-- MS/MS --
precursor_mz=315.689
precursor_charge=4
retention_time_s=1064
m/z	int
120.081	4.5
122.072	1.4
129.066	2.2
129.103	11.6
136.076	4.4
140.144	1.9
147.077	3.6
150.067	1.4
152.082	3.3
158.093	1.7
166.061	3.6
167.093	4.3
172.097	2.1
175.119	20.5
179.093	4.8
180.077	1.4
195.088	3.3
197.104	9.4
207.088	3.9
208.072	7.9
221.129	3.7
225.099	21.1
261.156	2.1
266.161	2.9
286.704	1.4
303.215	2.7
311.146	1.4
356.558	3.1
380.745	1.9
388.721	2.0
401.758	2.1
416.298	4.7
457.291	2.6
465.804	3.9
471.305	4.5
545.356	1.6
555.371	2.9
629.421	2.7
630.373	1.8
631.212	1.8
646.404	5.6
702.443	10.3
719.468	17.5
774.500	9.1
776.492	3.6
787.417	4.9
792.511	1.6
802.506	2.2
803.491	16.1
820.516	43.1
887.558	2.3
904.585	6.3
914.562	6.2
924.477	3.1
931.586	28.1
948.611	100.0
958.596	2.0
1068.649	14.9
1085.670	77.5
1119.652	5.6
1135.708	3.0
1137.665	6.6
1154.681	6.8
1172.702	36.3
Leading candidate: SSHKTFRIKR (almost certain)
Bond coverage: 9 of 9 | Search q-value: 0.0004 | Protein's organism: Homo sapiens | Measured neutral mass: 1258.727 Da | Residues whose order the peaks leave open: none
Explained peaks:
F immonium	120.081
a2	147.077
y1-NH3	158.093
y1	175.119
SH-CO internal	197.104
SH-H2O internal	207.088
SH internal	225.099
HK internal	266.161
y4++	286.704
y2	303.215
y6-H2O++	401.758
y3	416.298
y7-H2O++	465.804
FRIK internal	545.356
y4-NH3	555.371
p++	630.373
y5-NH3	702.443
y5	719.468
y6-H2O	802.506
y6-NH3	803.491
y6	820.516
y7-NH3	931.586
y7	948.611
y8-NH3	1068.649
y8	1085.670
y9-H2O	1154.681
y9	1172.702

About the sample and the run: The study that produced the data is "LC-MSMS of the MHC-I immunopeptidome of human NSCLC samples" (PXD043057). The sample was taken from Homo sapiens. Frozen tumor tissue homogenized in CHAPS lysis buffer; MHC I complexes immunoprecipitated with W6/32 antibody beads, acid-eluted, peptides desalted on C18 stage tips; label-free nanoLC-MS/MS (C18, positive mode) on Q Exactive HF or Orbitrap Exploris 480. Recorded for this sample: material: lung tumor tissue; clinical group: non-small cell lung carcinoma; extract: MHC class I immunoprecipitation (W6/32), eluted peptides. Keep in mind that nobody digested this sample with a protease before measuring it.